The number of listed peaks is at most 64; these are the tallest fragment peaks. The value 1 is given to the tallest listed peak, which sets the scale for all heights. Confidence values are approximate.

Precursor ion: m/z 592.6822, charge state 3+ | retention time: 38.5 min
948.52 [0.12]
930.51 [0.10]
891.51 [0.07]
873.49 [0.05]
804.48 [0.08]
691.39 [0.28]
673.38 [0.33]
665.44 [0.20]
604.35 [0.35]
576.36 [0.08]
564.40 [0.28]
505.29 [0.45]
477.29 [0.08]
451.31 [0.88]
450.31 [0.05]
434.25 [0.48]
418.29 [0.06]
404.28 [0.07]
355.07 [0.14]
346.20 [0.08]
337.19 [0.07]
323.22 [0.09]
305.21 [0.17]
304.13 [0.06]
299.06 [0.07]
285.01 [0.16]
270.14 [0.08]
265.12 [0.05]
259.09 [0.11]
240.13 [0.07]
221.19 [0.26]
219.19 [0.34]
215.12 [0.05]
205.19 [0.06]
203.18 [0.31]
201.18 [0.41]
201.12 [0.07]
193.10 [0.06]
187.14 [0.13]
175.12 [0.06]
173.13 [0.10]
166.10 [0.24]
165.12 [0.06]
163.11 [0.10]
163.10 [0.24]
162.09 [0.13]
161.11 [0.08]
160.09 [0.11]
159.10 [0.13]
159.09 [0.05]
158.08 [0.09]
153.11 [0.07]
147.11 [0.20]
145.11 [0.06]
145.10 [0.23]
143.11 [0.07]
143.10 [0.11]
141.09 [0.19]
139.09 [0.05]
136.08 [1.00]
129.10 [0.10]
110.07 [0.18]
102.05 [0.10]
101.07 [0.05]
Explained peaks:
  451.31 y1
  564.40 y2
  665.44 y3
  434.25 b1
  505.29 b2
  604.35 b3
  691.39 b4
  804.48 b5
  891.51 b6
  948.52 b7
  673.38 b4-H2O
  873.49 b6-H2O
  930.51 b7-H2O
  477.29 a2
  576.36 a3
  173.13 internal SL-CO
  201.12 internal SL
  265.12 internal YT
  102.05 imm. E
  136.08 imm. Y
  305.21 whole tag
Likeliest peptide: [iTRAQ8plex]-EAVSLSGYTLK[iTRAQ8plex]
ID confidence: very strong
Chemical formula: C66[13C]14H134N18[15N]2O24
Error: -2.4 ppm
Intensity explained: 50%
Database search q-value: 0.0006
From protein: Apple domain-containing protein (F52C9.5, A0A0V1IKD9)
Taxon: Trichinella pseudospiralis
Measured neutral mass: 1775.025 Da

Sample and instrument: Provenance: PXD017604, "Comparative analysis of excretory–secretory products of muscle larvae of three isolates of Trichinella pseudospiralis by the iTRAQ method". Sample species: Trichinella pseudospiralis. Excretory-secretory products of muscle larvae from three geographic isolates of Trichinella pseudospiralis (Russia, USA, Australia) were compared by iTRAQ-based quantitative proteomics. Each isolate was labelled with two iTRAQ channels, and all six were pooled, so every run holds all isolates. The sample: material: excretory-secretory products of muscle larvae; time: muscle larva stage; isolates mixed: USA, Australia, Russia (2 channels each). Enzyme used for proteolysis: trypsin. Instrument | Q Exactive.